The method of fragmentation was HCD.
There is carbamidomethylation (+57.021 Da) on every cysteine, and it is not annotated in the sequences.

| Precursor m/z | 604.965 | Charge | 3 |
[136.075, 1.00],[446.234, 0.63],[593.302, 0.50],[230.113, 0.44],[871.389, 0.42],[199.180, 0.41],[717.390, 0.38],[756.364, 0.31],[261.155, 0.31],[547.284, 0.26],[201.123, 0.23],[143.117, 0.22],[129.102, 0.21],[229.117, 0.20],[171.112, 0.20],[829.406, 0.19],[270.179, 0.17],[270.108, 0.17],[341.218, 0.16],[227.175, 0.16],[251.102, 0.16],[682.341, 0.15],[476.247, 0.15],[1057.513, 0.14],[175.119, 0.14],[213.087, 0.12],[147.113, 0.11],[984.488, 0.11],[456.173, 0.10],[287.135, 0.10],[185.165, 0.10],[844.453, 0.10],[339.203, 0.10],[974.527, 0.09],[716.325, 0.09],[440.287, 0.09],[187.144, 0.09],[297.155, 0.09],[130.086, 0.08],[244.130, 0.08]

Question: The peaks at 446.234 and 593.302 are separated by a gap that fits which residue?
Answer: Measured gap 147.068 versus residue mass 147.068: a match to phenylalanine (F).

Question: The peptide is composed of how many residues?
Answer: 16 amino acid residues.

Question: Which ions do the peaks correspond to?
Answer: 136.08 [Y immonium], 446.23 [y4], 593.30 [y5], 871.39 [y7], 199.18 [a2], 756.36 [y6], 261.16 [y2], 201.12 [int LD-CO], 143.12 [int IG-CO], 129.10 [y1-H2O], 229.12 [int LD], 171.11 [int IG], 829.41 [b8], 270.11 [int GPD], 227.18 [b2], 682.34 [b7], 1057.51 [b10], 213.09 [int PD], 147.11 [y1], 297.16 [y5^2], 130.09 [y1-NH3], 244.13 [y2-NH3]

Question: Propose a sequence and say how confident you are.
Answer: LIGPDGEFLDYFGQNK
Confidence: 99%

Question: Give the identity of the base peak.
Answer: At m/z 136.075 the ion is Y immonium, which denotes the immonium ion of tyrosine.

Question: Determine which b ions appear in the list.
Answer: b2, b7, b8 and b10.